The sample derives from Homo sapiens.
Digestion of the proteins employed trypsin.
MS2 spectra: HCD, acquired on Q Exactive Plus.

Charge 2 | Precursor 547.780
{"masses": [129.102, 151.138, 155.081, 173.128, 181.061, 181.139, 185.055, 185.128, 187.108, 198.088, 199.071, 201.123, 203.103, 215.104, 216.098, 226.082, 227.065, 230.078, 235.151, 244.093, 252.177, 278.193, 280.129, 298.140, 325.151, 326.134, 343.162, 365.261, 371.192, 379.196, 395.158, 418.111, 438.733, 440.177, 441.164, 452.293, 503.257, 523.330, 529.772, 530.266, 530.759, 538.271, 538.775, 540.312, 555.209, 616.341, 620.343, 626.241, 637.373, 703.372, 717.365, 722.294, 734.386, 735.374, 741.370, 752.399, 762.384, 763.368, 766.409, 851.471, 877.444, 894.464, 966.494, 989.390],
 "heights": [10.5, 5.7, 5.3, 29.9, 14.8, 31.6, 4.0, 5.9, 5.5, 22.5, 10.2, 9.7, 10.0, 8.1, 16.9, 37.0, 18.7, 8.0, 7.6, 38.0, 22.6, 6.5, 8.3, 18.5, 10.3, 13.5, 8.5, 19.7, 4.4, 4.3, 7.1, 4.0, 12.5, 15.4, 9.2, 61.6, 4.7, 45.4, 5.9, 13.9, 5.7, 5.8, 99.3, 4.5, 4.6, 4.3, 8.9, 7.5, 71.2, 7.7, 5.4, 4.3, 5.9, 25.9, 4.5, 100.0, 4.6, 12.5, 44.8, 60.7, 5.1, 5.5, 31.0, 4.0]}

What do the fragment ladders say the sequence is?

The precursor appears at m/z 547.780 with charge 2+; its neutral mass is 1093.545 Da.

The y-ion series, read from the C-terminus, with a start of 19.018 (water plus a proton):
y1 181.139: +162.121 = R(+6.02)
y2 252.177: +71.038 = A
y3 365.261: +113.084 = L/I
y4 452.293: +87.032 = S
y5 523.330: +71.037 = A
y6 637.373: +114.043 = N
y7 752.399: +115.026 = D
y8 851.471: +99.072 = V
y9 966.494: +115.023 = D
Subtract the last y ion from the whole peptide (MH+): 128.06 = Q

The b series is read from the N-terminus and starts from a proton (1.007):
b2 244.093: +243.086 = possibly D + Q, or E + N, or G + W
b3 343.162: +99.069 = V

The spectrum is assigned to QDVDNASLAR[Label:13C(6)], calculated mass 1093.546 Da. Caveat: nothing in these steps tells L from I.

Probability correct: 0.99
Fragment ions: 752.399 y7, 538.775 precursor-H2O(2+), 637.373 y6, 452.293 y4, 851.471 y8, 523.330 y5, 244.093 b2, 226.082 b2-H2O, 181.139 y1, 966.494 y9, 173.128 SL-CO internal, 735.374 y7-NH3, 252.177 y2, 365.261 y3, 227.065 b2-NH3, 216.098 a2, 440.177 b4-H2O, 326.134 b3-NH3, 325.151 b3-H2O, 201.123 SL internal, 441.164 b4-NH3, 620.343 y6-NH3, 343.162 b3, 215.104 DV internal, 230.078 DN internal, 235.151 y2-NH3, 626.241 b6-NH3, 185.128 LA internal, 734.386 y7-H2O, 187.108 DV-CO internal, 555.209 b5-NH3